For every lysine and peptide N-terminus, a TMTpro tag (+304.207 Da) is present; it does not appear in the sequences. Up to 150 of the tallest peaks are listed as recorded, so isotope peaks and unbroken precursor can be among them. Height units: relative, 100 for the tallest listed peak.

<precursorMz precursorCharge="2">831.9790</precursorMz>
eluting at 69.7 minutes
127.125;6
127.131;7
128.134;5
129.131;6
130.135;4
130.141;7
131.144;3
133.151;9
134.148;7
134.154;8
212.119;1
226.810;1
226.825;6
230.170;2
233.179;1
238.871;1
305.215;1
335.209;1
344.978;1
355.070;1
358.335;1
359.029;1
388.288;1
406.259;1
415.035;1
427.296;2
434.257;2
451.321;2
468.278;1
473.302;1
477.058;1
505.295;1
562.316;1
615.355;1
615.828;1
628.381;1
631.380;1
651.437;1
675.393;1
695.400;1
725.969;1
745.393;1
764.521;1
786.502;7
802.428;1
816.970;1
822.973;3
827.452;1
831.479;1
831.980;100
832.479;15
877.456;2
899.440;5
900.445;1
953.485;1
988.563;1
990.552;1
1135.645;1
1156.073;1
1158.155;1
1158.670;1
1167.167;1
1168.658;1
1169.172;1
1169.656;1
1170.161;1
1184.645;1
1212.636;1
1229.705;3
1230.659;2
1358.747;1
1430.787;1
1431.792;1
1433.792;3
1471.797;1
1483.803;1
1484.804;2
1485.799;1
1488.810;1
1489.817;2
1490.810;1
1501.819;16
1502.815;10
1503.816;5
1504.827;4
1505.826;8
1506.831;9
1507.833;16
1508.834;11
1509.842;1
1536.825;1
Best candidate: EAGLSDLSLK with a sodium ion in place of a proton (+21.982 Da) (unlocalised), probability 90%
Precursor neutral mass: 1661.943 Da
Annotation: p^2 831.980; p^2+i 832.479; tag reporter 133.151; tag reporter 134.154; tag reporter 134.148; tag reporter 127.131; tag reporter 130.141; tag reporter 127.125; tag reporter 129.131; b6 899.440; tag reporter 128.134; tag reporter 130.135; tag reporter 131.144; y9 1229.705; p-18^2 822.973; y1 451.321; b1 434.257; y8 1158.670; y4 764.521; a9 1184.645; y9^2 615.355; tag ion 305.215; b9 1212.636; y6 988.563; y3 651.437; b3 562.316; b6+i 900.445; b2 505.295; a1 406.259

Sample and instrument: enzyme=trypsin. Spectra were acquired on Orbitrap Fusion Lumos.